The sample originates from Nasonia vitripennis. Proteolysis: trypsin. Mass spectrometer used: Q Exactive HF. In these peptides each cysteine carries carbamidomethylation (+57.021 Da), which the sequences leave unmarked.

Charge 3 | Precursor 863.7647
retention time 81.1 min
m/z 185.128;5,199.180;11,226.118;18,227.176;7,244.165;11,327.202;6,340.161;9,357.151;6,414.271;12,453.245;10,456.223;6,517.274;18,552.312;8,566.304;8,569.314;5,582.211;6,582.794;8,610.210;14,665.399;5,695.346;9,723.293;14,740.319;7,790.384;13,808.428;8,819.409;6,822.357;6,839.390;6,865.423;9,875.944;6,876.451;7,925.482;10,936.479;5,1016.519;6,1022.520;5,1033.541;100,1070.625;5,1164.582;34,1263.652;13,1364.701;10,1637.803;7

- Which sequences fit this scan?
  #1 GDDPQNLVISWTVMPQIEHNAPK, near certain

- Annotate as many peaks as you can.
  - 226.118: int(PQ)
- 244.165: y2
- 327.202: int(NLV)
- 340.161: int(PQN)
- 453.245: int(PQNL)
- 517.274: y9++
- 552.312: int(PQNLV)
- 566.304: y5
- 582.794: y10++
- 610.210: b6-NH3
- 665.399: int(PQNLVI)
- 695.346: y6
- 723.293: b7-NH3
- 740.319: b7
- 808.428: y7
- 819.409: y14++
- 822.357: b8-NH3
- 839.390: b8
- 875.944: y15++
- 876.451: y15++ isotope
- 925.482: y16++
- 936.479: y8
- 1016.519: y9-NH3
- 1033.541: y9
- 1164.582: y10
- 1263.652: y11
- 1364.701: y12
- 1637.803: y14